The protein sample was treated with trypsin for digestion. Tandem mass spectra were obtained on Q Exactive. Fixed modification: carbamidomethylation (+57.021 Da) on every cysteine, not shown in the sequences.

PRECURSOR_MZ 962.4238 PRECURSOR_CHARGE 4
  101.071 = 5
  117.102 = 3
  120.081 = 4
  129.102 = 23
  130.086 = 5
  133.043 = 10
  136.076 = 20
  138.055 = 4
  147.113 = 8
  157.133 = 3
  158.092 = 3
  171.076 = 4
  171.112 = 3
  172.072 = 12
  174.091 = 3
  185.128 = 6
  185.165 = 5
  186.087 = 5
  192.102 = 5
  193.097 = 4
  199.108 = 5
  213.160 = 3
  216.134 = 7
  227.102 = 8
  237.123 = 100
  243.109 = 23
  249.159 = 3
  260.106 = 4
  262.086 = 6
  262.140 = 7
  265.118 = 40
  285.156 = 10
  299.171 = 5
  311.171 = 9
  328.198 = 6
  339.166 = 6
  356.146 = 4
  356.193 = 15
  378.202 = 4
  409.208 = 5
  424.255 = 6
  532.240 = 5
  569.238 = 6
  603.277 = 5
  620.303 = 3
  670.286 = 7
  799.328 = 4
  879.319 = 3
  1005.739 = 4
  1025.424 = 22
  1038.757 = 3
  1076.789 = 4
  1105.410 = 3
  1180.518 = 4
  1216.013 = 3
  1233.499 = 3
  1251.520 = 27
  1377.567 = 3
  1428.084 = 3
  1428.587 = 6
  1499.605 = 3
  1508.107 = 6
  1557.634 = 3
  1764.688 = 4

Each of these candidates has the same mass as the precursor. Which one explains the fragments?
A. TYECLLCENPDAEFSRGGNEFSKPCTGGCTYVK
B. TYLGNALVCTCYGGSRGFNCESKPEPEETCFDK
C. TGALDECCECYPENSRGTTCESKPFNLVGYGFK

The answer is B.

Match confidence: 0.99
Fragment ions: 237.123 is a2, 265.118 is b2, 1251.520 is y10, 243.109 is GNA internal, 129.102 is y1-18, 1025.424 is y8, 136.076 is imm Y, 356.193 is LGNA internal, 172.072 is GN internal, 285.156 is LGN internal, 133.043 is imm C(cam), 147.113 is y1, 227.102 is PE internal, 670.286 is y5, 216.134 is SK internal, 262.140 is y2, 569.238 is y4, 262.086 is CT internal, 185.128 is AL internal, 1428.587 is y24^2 13C, 1508.107 is y25^2, 186.087 is NA internal, 199.108 is PE-28 internal, 185.165 is LV-28 internal, 532.240 is b5-17, 299.171 is NAL internal, 130.086 is y1-17, 603.277 is b6-17, 409.208 is y3, 120.081 is imm F, 260.106 is VC internal, 799.328 is y6, 1005.739 is y25^3, 378.202 is b3, 356.146 is EPE internal, 171.112 is LG internal, 1557.634 is y26^2, 157.133 is AL-28 internal, 1377.567 is y23^2, 158.092 is NA-28 internal, 1038.757 is y26^3, 1428.084 is y24^2, 1233.499 is y10-18, 1216.013 is y21^2, 213.160 is LV internal, 620.303 is b6